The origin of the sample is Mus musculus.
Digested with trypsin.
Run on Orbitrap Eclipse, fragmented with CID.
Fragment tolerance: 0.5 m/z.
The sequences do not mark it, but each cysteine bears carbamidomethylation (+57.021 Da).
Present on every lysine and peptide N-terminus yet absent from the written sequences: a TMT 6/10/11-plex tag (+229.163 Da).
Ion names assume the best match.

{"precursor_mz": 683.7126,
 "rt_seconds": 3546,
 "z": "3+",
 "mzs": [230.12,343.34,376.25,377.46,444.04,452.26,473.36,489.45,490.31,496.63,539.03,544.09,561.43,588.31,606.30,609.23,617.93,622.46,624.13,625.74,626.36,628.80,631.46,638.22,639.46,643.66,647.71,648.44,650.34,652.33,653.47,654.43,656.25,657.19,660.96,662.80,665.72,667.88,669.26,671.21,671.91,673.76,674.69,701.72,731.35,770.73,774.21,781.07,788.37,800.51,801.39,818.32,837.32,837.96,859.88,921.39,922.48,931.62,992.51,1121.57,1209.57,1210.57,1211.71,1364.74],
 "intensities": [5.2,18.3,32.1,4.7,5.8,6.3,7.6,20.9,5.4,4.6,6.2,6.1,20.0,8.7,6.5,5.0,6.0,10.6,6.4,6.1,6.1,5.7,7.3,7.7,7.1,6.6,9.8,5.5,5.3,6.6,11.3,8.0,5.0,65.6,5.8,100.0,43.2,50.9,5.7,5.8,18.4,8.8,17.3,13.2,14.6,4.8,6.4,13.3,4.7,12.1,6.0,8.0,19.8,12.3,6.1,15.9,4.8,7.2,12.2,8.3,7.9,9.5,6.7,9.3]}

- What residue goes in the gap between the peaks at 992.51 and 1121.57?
  Here the gap is 129.06, a match for glutamate (E) with its residue mass of 129.04.

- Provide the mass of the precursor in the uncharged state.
  2048.116 Da, i.e. (m/z − 1.00728) × 3.

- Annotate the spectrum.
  [(376.25, "y1"), (489.45, "y2"), (588.31, "y3"), (343.34, "y4++"), (800.51, "y5"), (921.39, "b6"), (992.51, "b7"), (1121.57, "b8"), (561.43, "b8++"), (1364.74, "b10"), (731.35, "b11++"), (781.07, "b12++"), (656.25, "b4-NH3"), (673.76, "b10-H2O++"), (490.31, "y2 iso1"), (801.39, "y5 iso1"), (922.48, "b6 iso1")]

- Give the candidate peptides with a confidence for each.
  ELNSTFAEQDPVLK
Assignment confidence: 99%

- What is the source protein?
  Small subunit processome component 20 homolog (Utp20, Q5XG71), residues 2680 to 2693.

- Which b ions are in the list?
  b6, b7, b8, b10, b11 and b12.

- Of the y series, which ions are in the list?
  y1, y2, y3, y4 and y5.